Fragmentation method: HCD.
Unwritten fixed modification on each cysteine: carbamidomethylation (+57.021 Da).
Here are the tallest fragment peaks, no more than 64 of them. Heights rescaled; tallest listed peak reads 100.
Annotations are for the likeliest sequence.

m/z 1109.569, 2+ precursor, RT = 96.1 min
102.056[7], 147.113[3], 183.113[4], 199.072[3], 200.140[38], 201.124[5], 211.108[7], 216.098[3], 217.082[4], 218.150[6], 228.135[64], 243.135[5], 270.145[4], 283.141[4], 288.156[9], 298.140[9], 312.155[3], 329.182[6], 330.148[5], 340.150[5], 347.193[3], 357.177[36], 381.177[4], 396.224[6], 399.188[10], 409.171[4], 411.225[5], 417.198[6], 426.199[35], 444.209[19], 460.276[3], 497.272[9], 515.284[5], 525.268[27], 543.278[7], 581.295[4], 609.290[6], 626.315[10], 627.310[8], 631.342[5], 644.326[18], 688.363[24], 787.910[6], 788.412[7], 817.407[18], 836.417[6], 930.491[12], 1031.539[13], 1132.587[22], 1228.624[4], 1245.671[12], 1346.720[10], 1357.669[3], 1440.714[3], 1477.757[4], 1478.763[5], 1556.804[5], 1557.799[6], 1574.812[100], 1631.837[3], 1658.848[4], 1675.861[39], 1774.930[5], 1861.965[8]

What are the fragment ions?
1574.812: y15; 228.135: b2; 1675.861: y16; 200.140: a2; 357.177: b3; 426.199: b4-H2O; 525.268: b5-H2O; 688.363: y7; 1132.587: y11; 444.209: b4; 644.326: b6; 817.407: y8; 1031.539: y10; 1245.671: y12; 930.491: y9; 626.315: b6-H2O; 1346.720: y13; 288.156: int. SVT; 1861.965: y18; 788.412: y15++ M+1; 543.278: b5; 211.108: b2-NH3; 102.056: imm E; 329.182: a3; 218.150: y2; 417.198: int. ESVT; 787.910: y15++; 1557.799: y15-NH3; 340.150: b3-NH3; 1556.804: y15-H2O; 1774.930: y17; 515.284: a5; 201.124: y2-NH3; 631.342: y6; 1478.763: y14 M+1; 330.148: int. TPM; 243.135: int. LE; 270.145: int. SVT-H2O; 217.082: int. ES; 1658.848: y16-NH3; 1477.757: y14; 199.072: int. ES-H2O; 147.113: y1; 347.193: y3; 460.276: y4

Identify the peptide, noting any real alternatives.
NLESVTPMTLTTLEGGNLEAK, probability 0.99

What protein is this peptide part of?
Lipocalin-1 (LCN1, P31025), residues 50 to 70.

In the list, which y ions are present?
y1, y2, y3, y4, y6, y7, y8, y9, y10, y11, y12, y13, y14, y15, y16, y17 and y18.

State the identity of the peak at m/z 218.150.
Ion: y2. m/z: 218.150. Corresponds to the last 2 residues (AK), charge 1+.